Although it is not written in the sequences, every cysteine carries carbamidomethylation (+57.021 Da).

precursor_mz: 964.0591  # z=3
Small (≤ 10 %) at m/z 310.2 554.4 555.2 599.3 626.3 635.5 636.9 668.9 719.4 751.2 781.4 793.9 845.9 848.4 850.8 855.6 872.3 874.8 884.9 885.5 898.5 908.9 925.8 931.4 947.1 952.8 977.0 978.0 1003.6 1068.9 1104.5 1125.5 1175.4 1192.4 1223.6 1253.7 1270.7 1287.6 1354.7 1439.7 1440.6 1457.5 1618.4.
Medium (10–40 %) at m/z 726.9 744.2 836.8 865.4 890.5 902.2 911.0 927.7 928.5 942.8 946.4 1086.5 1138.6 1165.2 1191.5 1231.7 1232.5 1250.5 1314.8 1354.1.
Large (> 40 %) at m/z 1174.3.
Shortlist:
* IADEDPDEADEKEEINDNEGEDENR (0.90)
Monoisotopic mass: 2889.1544 Da
Error: +0.4 ppm
Bond coverage: 10 of 24
Organism: Ceratopteris richardii
Observed mass: 2889.155 Da
Peaks accounted for:
y6 719.4
b14 2+ 793.9
y14-H2O 2+ 836.8
y14 2+ 845.9
y7 848.4
b8 885.5
b16-H2O 2+ 898.5
a9 928.5
y17 2+ 1003.6
b19 2+ 1086.5
y19 2+ 1125.5
y20-H2O 2+ 1165.2
y20 2+ 1174.3
y10 1191.5
y10 isotope 1192.4
y21 2+ 1231.7
b13-NH3 1440.6
b13 1457.5

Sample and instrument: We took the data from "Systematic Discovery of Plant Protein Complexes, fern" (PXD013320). The sample derives from Ceratopteris richardii. Recorded for this sample: run type: fraction series; material: frond extract; extract: native extract, size exclusion chromatography. Proteins were digested with trypsin. Measurements were performed with Orbitrap Fusion as the instrument. MS2 resolution: low (0.5 m/z tolerance).